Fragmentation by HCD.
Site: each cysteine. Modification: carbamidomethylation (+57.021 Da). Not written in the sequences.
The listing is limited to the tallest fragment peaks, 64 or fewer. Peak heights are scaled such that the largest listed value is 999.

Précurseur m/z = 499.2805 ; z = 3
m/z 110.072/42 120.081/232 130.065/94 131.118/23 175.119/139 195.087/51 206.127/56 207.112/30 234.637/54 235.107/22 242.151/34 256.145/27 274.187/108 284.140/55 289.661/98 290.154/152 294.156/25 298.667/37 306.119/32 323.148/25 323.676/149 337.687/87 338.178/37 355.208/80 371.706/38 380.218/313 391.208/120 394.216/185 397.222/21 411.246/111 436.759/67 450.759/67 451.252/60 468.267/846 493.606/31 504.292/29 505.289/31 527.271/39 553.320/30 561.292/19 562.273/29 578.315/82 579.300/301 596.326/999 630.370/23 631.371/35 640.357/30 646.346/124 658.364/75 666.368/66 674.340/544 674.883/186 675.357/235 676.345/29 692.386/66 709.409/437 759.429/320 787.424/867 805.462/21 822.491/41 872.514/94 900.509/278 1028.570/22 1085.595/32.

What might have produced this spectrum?
FSRPWLLQGHVR [confident, 99%]

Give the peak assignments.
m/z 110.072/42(immonium H) 120.081/232(immonium F) 130.065/94(unassigned) 131.118/23(unassigned) 175.119/139(y1) 195.087/51(int(GH)) 206.127/56(y3++) 207.112/30(a2) 234.637/54(y4++) 235.107/22(b2) 242.151/34(int(LQ)) 256.145/27(int(PW-CO)) 274.187/108(y2) 284.140/55(int(PW)) 289.661/98(unassigned) 290.154/152(y5-NH3++) 294.156/25(int(GHV)) 298.667/37(y5++) 306.119/32(unassigned) 323.148/25(int(QGH)) 323.676/149(unassigned) 337.687/87(unassigned) 338.178/37(unassigned) 355.208/80(y6++) 371.706/38(unassigned) 380.218/313(unassigned) 391.208/120(b3) 394.216/185(b6++) 397.222/21(int(PWL)) 411.246/111(y3) 436.759/67(unassigned) 450.759/67(b7++) 451.252/60(unassigned) 468.267/846(y4) 493.606/31(precursor-NH3+++) 504.292/29(unassigned) 505.289/31(unassigned) 527.271/39(int(SRPW)) 553.320/30(y9++) 561.292/19(unassigned) 562.273/29(unassigned) 578.315/82(unassigned) 579.300/301(y5-NH3) 596.326/999(y5) 630.370/23(unassigned) 631.371/35(y10++) 640.357/30(unassigned) 646.346/124(a5) 658.364/75(unassigned) 666.368/66(y11-NH3++) 674.340/544(b5) 674.883/186(y11++) 675.357/235(unassigned) 676.345/29(unassigned) 692.386/66(y6-NH3) 709.409/437(y6) 759.429/320(a6) 787.424/867(b6) 805.462/21(y7-NH3) 822.491/41(y7) 872.514/94(a7) 900.509/278(b7) 1028.570/22(b8) 1085.595/32(b9).

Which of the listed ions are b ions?
b2, b3, b5, b6, b7, b8 and b9.

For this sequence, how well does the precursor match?
Expected m/z 499.2809; deviation -0.8 ppm.

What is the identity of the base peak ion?
m/z 596.326: y5, the last 5 residues (QGHVR), charge 1+.